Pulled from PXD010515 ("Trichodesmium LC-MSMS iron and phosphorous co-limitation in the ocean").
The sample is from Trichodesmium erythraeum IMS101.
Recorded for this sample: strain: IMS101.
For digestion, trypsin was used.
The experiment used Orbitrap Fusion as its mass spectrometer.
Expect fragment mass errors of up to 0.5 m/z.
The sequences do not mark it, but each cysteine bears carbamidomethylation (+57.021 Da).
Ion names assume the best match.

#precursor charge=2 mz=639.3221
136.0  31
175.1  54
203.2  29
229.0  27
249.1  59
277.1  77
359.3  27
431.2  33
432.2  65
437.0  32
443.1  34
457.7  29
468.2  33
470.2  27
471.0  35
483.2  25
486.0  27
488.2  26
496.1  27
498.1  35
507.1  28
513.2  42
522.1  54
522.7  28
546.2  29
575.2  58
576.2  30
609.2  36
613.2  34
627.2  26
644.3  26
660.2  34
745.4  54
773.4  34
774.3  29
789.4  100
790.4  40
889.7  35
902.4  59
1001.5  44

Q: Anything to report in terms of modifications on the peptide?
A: No.

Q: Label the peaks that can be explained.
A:
mz,ion
249.1,a2
277.1,b2
432.2,y4
488.2,b4-17
546.2,y5
660.2,y6
773.4,y7
902.4,y8
1001.5,y9

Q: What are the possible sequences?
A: FEVELNNPSTK 0.99

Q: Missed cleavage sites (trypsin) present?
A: None present.

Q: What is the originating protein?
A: Na-Ca exchanger/integrin-beta4 (Tery_0601, Q118M9), residues 791 to 801 (other genes whose proteins hold it: 1).